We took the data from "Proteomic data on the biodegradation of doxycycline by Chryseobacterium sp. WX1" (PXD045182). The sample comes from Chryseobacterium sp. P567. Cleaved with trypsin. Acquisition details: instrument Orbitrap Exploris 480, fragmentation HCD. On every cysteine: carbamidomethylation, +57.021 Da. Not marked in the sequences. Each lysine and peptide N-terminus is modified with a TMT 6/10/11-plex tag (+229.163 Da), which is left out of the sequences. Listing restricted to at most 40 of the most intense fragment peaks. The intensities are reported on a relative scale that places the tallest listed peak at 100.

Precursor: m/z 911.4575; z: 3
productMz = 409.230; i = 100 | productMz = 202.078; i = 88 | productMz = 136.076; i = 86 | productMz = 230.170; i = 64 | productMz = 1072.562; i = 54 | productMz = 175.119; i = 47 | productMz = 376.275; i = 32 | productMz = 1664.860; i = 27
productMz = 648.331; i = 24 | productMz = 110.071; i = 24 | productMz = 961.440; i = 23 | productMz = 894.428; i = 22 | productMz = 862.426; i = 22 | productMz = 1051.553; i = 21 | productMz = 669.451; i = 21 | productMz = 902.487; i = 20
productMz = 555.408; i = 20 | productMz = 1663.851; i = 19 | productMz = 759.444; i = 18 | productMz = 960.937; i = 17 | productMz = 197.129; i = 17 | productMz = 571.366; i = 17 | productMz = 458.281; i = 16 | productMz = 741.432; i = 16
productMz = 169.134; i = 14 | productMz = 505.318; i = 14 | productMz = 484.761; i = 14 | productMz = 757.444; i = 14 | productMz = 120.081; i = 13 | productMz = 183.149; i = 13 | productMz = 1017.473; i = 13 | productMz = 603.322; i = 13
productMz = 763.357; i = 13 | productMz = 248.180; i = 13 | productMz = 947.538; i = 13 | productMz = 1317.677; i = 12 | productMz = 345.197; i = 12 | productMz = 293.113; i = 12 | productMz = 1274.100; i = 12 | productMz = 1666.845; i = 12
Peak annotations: immonium Y (136.08); y1 (175.12); tag ion (230.17); b3 (555.41); y6 (648.33); b4 (669.45); y7 (763.36); y8 (862.43); b6 (947.54); y10 (1072.56)
Leading candidate: VILNYDGNSYEYPIVDSTIGDR - 90%
Error: -1.4 ppm
Observed mass: 2731.351 Da